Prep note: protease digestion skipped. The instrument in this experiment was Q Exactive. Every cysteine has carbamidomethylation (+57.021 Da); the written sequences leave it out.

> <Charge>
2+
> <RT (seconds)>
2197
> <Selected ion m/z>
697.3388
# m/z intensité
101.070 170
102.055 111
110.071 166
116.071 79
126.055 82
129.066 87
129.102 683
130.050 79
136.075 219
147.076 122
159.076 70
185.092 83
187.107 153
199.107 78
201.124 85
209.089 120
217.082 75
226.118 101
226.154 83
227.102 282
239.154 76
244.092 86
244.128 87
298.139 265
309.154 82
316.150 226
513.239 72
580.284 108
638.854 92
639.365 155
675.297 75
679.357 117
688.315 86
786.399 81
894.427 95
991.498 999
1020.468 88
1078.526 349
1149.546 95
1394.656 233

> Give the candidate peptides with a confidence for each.
(+42.01)-TTASPSQVRQNY (confident, 99%)

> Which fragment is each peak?
101.07 imm. Q, 116.07 a1, 136.08 imm. Y, 159.08 internal-AS, 185.09 internal-SP, 227.10 b2-18, 298.14 b3-18, 316.15 b3, 580.28 y4, 679.36 y5, 894.43 y7, 991.50 y8, 1078.53 y9, 1149.55 y10

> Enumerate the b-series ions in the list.
b3.

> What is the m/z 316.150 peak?
At m/z 316.150: b3, corresponding to the first 3 residues (TTA), charge 1+.

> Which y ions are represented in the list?
y4, y5, y7, y8, y9 and y10.